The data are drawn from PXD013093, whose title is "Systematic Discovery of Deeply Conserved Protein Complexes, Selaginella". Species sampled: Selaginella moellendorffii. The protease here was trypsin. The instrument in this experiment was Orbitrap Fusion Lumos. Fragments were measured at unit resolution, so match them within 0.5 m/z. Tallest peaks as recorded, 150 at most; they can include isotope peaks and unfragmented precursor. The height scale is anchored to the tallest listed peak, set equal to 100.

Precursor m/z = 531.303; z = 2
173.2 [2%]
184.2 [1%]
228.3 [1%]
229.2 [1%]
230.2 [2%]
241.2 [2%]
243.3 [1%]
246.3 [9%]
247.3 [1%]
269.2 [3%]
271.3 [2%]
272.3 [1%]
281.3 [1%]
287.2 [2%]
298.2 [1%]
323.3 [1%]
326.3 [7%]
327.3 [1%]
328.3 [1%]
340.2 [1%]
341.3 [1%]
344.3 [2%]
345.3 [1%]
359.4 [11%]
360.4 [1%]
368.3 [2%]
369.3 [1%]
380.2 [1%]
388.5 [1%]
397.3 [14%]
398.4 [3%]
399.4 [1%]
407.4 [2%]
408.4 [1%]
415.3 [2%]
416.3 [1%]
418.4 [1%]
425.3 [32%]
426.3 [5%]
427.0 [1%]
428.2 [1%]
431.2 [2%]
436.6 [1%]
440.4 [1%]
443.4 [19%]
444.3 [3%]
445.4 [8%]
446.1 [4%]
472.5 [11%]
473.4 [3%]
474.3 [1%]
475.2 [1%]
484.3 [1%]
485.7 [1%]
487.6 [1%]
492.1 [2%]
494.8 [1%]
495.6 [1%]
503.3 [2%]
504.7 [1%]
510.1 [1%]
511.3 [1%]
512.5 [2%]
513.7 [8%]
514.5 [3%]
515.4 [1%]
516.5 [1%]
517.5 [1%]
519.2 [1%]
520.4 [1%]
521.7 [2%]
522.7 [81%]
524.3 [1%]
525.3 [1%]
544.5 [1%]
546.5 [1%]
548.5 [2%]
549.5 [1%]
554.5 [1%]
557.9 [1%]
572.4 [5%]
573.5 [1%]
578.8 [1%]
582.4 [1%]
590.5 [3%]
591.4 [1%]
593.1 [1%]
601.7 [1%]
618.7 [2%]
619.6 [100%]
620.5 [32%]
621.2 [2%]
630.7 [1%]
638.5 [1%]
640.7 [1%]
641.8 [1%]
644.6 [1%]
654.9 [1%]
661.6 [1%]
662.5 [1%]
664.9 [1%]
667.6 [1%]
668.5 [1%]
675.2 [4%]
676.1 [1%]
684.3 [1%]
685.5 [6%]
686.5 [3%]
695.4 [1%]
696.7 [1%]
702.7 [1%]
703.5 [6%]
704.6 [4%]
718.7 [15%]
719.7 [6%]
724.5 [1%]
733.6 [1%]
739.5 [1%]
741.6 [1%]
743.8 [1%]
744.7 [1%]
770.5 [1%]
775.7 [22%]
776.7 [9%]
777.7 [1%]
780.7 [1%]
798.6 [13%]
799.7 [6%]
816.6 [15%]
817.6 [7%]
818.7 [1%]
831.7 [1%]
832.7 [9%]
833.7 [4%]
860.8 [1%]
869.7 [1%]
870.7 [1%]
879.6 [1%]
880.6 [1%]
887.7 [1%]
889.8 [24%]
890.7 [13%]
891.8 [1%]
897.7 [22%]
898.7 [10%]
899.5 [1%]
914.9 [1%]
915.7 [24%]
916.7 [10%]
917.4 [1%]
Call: GDGGGVFLLVK
Est. probability: 99%
Modified residues: none
Molecular formula: C49H80N12O14
Calculated mass: 1060.5917 Da
Bonds covered: 9 of 10
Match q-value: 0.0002
Residues whose order the peaks leave open: G1-D2
Fragment annotation:
y2 +VK 246.3
y3 +L 359.4
y4 +L 472.5
y5 +F 619.6
y6 +V 718.7
y7 +G 775.7
y8 +G 832.7
y9 +G 889.8
b2 +GD 173.2
b4 +GG 287.2
b6 +GV 443.4
b7 +F 590.5
b8 +L 703.5
b9 +L 816.6
b10 +V 915.7
b4-H2O 269.2
b5-H2O 326.3
b6-H2O 425.3
b7-H2O 572.4
b8-H2O 685.5
b9-H2O 798.6
b10-H2O 897.7
parent-H2O(2+) 522.7
y3 M+1 360.4
b6-H2O M+1 426.3
b6 M+1 444.3
y4 M+1 473.4
b7-H2O M+1 573.5
b7 M+1 591.4
y5 M+1 620.5
y6 M+1 719.7
y7 M+1 776.7
b9-H2O M+1 799.7
b9 M+1 817.6
y8 M+1 833.7
y9 M+1 890.7
b10-H2O M+1 898.7
b10 M+1 916.7